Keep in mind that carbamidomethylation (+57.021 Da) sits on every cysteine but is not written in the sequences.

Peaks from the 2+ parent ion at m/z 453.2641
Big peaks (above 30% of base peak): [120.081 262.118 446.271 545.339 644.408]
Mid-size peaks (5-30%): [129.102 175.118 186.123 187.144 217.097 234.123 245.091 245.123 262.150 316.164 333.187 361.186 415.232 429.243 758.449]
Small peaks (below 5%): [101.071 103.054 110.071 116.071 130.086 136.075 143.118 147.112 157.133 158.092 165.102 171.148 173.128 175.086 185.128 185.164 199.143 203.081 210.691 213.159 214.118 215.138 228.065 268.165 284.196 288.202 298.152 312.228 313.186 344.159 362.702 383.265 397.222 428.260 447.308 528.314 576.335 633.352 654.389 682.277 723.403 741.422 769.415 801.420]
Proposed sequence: FNVVLASR (very high, 99%)
Molecular formula: C41H68N12O11; Calculated mass: 904.5131 Da; Mass error: +0.7 ppm; Explained intensity: 84%; Source protein: Annexin (LOC116308481, A0A6P8JAL5); Position in protein: 406-413; Order not fixed by the main ion series: none
Peaks accounted for: immonium F 120.081, b2 262.118, y5 545.339, y4 446.271, y6 644.408, y3-17 316.164, y7 758.449, y3 333.187, b2-17 245.091, y1 175.118, b3 361.186, a2 234.123, y2-17 245.123, int(NV-28) 186.123, y2 262.150, y4-17 429.243, int(VV-28) 171.148, y1-17 158.092, int(NV) 214.118, int(VL) 213.159, int(VV) 199.143, int(NVV) 313.186, b3-17 344.159, int(LA-28) 157.133, int(VL-28) 185.164, y7-17 741.422, int(LA) 185.128, int(VLA) 284.196, y4-18 428.260, y5-17 528.314, int(VVL) 312.228, int(VVLA) 383.265

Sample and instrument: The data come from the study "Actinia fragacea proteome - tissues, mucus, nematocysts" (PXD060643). The sample was prepared from Actinia fragacea. Conditions of this sample: material: nematocysts; extract: SDT buffer protein extract, trypsin digest. Peptides were generated by digestion with trypsin. These spectra were measured on Q Exactive HF.